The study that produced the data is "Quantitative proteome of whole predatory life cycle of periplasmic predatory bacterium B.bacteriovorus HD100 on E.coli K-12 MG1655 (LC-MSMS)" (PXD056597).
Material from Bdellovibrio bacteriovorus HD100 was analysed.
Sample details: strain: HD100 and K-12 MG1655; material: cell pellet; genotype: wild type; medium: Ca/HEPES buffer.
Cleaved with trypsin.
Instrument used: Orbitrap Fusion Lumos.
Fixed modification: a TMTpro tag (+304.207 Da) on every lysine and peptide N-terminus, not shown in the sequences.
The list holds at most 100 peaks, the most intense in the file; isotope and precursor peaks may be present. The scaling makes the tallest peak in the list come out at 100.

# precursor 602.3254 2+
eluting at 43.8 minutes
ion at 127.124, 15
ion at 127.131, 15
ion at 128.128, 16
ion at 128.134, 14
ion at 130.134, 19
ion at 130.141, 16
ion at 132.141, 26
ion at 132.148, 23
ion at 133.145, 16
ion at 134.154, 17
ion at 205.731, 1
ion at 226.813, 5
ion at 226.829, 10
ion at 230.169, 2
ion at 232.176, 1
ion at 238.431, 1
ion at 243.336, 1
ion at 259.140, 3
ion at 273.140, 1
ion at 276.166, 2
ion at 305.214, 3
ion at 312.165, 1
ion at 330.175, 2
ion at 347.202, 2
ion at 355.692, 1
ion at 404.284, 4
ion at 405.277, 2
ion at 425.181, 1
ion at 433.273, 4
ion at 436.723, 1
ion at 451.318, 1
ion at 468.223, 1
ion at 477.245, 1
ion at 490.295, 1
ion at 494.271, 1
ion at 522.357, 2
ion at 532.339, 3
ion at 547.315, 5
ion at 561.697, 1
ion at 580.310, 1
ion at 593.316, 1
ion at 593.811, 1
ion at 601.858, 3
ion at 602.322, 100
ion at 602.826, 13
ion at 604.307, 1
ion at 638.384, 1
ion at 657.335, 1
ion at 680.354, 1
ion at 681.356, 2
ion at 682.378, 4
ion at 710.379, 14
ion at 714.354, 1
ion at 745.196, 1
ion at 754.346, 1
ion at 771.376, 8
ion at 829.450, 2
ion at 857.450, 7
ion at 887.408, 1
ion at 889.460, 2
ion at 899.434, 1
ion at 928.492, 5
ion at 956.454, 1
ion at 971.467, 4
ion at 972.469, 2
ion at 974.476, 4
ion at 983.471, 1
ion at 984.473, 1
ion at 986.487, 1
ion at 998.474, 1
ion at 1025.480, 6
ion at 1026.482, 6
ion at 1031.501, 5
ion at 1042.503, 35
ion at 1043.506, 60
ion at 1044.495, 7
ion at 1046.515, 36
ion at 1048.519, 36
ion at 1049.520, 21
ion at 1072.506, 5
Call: QGGYFATR
Match confidence: 0.99
Mods: only the fixed ones
Formula: C48[13C]7H83N13[15N]2O15
Backbone bonds with an ion: 6 of 7
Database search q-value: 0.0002
Species: Bdellovibrio bacteriovorus
Fragment ions:
- reporter ion, 127.12
- reporter ion, 127.13
- reporter ion, 128.13
- reporter ion, 128.13
- reporter ion, 130.13
- reporter ion, 130.14
- reporter ion, 132.14
- reporter ion, 132.15
- reporter ion, 133.15
- reporter ion, 134.15
- y2-NH3, 259.14
- y2, 276.17
- intact tag, 305.21
- y3-NH3, 330.18
- y3, 347.20
- a1, 405.28
- b1, 433.27
- y4-NH3, 477.25
- b2, 490.30
- y4, 494.27
- b3, 547.32
- parent-H2O^2, 593.32
- parent^2, 602.32
- parent^2+i, 602.83
- y5, 657.34
- b4, 710.38
- y6, 714.35
- y7-NH3, 754.35
- y7, 771.38
- a5, 829.45
- b5, 857.45
- b6, 928.49